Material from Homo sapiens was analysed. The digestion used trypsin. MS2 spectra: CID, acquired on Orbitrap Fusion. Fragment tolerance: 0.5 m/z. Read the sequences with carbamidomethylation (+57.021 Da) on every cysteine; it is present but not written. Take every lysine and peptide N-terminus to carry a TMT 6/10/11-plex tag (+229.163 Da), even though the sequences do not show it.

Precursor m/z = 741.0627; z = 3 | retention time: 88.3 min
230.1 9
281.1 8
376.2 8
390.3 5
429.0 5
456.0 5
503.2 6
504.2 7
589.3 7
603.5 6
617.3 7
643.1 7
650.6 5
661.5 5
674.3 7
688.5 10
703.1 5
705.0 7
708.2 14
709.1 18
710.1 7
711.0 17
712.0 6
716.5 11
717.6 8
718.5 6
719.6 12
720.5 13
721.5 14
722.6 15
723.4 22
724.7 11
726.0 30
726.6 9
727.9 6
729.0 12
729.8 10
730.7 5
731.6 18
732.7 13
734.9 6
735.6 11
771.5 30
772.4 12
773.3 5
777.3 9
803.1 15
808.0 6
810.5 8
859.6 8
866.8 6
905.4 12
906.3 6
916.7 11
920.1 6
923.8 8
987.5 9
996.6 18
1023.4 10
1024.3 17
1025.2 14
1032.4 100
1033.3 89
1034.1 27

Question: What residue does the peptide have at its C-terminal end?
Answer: Lysine, i.e. K.

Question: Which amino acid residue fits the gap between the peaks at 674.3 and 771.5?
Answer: The two peaks differ by 97.2; this matches proline (P), residue mass 97.1.

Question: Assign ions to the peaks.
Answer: 376.2 -> y1+ | 390.3 -> b1+ | 504.2 -> b2+ | 589.3 -> a3+ | 603.5 -> y3+ | 617.3 -> b3+ | 674.3 -> y4+ | 726.0 -> b10++ | 771.5 -> y5+ | 772.4 -> y5+ isotope | 777.3 -> b4+ | 803.1 -> y12++ | 859.6 -> y13++ | 905.4 -> b6+ | 906.3 -> b6+ isotope | 916.7 -> y14++ | 923.8 -> b14++

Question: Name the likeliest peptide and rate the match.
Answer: CNICGAQFNRPANLK [99%]